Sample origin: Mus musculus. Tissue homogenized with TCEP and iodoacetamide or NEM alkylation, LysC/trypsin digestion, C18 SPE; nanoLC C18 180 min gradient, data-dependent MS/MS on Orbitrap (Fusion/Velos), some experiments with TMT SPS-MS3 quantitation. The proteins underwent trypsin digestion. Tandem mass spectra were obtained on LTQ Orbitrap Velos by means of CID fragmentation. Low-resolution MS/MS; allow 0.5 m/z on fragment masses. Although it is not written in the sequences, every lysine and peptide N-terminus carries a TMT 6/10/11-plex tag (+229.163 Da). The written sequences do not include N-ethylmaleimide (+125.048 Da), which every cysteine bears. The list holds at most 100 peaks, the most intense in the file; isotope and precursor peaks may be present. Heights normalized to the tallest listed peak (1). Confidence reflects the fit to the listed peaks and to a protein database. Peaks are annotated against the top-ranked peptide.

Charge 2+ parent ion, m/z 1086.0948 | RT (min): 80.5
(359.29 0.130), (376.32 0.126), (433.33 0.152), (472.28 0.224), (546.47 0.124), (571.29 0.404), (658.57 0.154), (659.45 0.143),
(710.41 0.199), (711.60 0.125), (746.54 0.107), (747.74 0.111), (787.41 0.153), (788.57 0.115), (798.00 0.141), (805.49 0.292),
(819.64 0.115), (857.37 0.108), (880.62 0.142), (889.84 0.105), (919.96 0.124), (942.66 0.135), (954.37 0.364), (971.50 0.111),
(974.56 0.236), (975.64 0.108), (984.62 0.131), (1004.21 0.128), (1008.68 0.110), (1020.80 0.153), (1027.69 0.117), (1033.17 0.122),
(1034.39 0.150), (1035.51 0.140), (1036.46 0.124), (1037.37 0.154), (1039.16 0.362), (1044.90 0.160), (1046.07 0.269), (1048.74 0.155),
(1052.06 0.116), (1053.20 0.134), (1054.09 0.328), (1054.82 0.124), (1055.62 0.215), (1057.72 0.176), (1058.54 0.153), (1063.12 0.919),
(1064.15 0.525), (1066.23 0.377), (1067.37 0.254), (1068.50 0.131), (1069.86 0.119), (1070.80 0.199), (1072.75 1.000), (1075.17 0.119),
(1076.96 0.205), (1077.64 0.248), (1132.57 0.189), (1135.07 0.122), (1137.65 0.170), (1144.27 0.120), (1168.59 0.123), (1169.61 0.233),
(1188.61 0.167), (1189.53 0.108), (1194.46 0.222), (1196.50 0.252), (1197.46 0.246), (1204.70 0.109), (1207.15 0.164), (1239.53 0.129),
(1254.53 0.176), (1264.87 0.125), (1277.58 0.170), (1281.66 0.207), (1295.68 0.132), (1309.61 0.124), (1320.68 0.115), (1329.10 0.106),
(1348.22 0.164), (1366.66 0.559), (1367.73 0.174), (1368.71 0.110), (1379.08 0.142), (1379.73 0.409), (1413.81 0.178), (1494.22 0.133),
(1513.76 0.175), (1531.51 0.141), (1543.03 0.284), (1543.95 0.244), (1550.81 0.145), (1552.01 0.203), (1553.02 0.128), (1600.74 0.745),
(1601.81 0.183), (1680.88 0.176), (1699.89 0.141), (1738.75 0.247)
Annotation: 376.32 = y1, 433.33 = y2, 746.54 = y5, 974.56 = y8, 1137.65 = y9, 1194.46 = y10, 1309.61 = y11, 1366.66 = y12, 1513.76 = y13, 1600.74 = y14, 1699.89 = y15, 472.28 = b2, 571.29 = b3, 805.49 = b5, 1034.39 = b8, 1254.53 = b10, 1738.75 = b15, 787.41 = b5-H2O, 1076.96 = precursor-H2O^2, 975.64 = y8 isotope, 1367.73 = y12 isotope, 1601.81 = y14 isotope
Peptide call: EIVSFGS[+27.9949]GYGGNSLLGK
Match confidence: 85%
Molecular formula: C92[13C]8H157N21[15N]2O30
Calculated monoisotopic mass: 2170.1676 Da
Error: +3.4 ppm
Cleavages seen: 12 of 16
Source protein: Phosphoenolpyruvate carboxykinase [GTP], mitochondrial (Pck2, Q8BH04)
Taxon: Mus musculus
Stretches of unproven order: E1-I2, G11-N12, S13-L15